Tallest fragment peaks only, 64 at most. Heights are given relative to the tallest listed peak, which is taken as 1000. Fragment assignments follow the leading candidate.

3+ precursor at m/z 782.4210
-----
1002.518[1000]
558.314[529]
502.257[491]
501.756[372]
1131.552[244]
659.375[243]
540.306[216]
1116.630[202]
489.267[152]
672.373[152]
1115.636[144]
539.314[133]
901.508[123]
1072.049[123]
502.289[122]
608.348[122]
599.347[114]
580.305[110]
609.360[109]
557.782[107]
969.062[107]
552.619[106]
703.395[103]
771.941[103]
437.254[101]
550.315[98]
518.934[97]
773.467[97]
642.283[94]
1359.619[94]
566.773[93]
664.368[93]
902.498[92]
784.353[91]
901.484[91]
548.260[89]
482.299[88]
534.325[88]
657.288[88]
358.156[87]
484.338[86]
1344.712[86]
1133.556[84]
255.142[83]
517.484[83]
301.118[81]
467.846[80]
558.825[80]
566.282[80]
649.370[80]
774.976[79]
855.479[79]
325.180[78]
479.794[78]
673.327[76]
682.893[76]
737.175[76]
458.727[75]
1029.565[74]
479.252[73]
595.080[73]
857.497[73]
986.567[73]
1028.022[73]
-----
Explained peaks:
mz,ion
489.27,y4+
703.40,y6+
1002.52,y9+
501.76,y9++
1131.55,y10+
566.28,y10++
558.31,b5+
659.38,b6+
437.25,b8++
1115.64,b10+
672.37,b12++
540.31,b5-H2O+
855.48,b8-H2O+
599.35,b11-NH3++
Top candidate: [Carbamidomethyl]-TLTGKTITLEVEPSDTIENVK - 35%

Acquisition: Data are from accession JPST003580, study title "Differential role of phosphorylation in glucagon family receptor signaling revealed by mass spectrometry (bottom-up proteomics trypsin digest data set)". Sample: Homo sapiens. Proteins were cut into peptides with trypsin.